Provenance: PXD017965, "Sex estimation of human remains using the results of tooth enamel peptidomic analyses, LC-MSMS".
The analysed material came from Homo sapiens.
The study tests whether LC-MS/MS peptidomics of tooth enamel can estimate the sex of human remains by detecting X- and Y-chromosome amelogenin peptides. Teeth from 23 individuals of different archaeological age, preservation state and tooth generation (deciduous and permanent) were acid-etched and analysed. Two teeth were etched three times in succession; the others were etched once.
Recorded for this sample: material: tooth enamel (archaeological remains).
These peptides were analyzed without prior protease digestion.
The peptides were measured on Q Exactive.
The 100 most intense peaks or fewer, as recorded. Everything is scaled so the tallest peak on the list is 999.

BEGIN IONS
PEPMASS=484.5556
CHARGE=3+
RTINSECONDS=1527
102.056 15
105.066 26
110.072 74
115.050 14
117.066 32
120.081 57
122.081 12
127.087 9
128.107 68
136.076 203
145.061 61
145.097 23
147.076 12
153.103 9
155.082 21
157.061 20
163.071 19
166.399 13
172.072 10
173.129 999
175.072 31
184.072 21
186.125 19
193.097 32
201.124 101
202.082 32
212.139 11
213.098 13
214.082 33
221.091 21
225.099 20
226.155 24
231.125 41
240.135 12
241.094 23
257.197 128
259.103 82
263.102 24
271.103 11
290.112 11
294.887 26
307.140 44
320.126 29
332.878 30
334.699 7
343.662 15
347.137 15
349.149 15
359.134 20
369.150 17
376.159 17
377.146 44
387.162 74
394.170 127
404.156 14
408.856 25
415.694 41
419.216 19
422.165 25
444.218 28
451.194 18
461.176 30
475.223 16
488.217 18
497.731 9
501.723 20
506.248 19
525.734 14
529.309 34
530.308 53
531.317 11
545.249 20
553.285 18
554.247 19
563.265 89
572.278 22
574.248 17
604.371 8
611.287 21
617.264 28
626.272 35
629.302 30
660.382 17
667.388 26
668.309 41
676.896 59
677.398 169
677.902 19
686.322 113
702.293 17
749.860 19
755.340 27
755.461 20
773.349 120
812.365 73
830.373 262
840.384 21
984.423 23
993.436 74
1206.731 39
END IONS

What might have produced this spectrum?
SISGGGYGSGGGKHSSG [confident]

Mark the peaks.
m/z 110.072: immonium H
m/z 115.050: internal-GG
m/z 136.076: immonium Y
m/z 145.061: y_2-H2O
m/z 147.076: internal-SS-CO
m/z 157.061: internal-SS-H2O
m/z 163.071: y_2
m/z 172.072: internal-GGG
m/z 173.129: a_2
m/z 175.072: internal-SS
m/z 184.072: internal-SGG-H2O
m/z 186.125: internal-GK
m/z 193.097: internal-GY-CO
m/z 201.124: b_2
m/z 202.082: internal-SGG
m/z 221.091: internal-GY
m/z 225.099: internal-HS
m/z 259.103: internal-SGGG
m/z 343.662: y_8 2+
m/z 369.150: y_4-H2O
m/z 387.162: y_4
m/z 415.694: y_10 2+
m/z 488.217: y_11-H2O 2+
m/z 525.734: y_12 2+
m/z 554.247: y_13 2+
m/z 572.278: y_6
m/z 574.248: y_14-NH3 2+
m/z 611.287: y_7-H2O
m/z 617.264: y_15-H2O 2+
m/z 626.272: y_15 2+
m/z 629.302: y_7
m/z 668.309: y_8-H2O
m/z 686.322: y_8
m/z 755.340: y_9-H2O
m/z 773.349: y_9
m/z 812.365: y_10-H2O
m/z 830.373: y_10
m/z 993.436: y_11

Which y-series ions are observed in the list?
y2, y4, y6, y7, y8, y9, y10, y11, y12, y13 and y15.